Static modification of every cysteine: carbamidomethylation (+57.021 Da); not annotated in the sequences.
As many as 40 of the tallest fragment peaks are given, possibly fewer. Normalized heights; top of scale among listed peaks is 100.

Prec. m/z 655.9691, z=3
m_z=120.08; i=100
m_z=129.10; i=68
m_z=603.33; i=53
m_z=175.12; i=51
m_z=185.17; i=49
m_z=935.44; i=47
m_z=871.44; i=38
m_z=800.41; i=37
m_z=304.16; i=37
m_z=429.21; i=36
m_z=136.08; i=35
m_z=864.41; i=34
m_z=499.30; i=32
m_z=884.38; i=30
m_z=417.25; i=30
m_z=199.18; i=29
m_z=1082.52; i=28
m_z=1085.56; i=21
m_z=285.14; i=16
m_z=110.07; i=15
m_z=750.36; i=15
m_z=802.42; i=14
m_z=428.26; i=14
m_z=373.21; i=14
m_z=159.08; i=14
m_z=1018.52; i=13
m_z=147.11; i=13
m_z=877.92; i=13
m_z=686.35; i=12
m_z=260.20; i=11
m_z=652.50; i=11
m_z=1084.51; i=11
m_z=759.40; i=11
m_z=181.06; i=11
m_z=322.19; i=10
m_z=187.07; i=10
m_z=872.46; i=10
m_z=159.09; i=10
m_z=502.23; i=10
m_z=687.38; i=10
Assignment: GEKNPDNEFANM[+15.9949]WIER
Est. probability: 99%
Other possibilities: -
Mods: oxidation on M12 | Share of listed intensity explained: 57% | Species: Homo sapiens | Neutral mass: 1964.885 Da
Peak labels: y1 at 175.12; y2 at 304.16; y3 at 417.25; y4 at 603.33; y5 at 750.36; y6 at 864.41; y7 at 935.44; y8 at 1082.52; b2 at 187.07; b4 at 429.21; b8 at 884.38; y6-CH4SO at 800.41; y7-CH4SO at 871.44; y8-CH4SO at 1018.52; a2 at 159.08; imm. F at 120.08; imm. W at 159.09

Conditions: The biological source of the sample is Homo sapiens. Protease: trypsin. Fragmentation technique: HCD.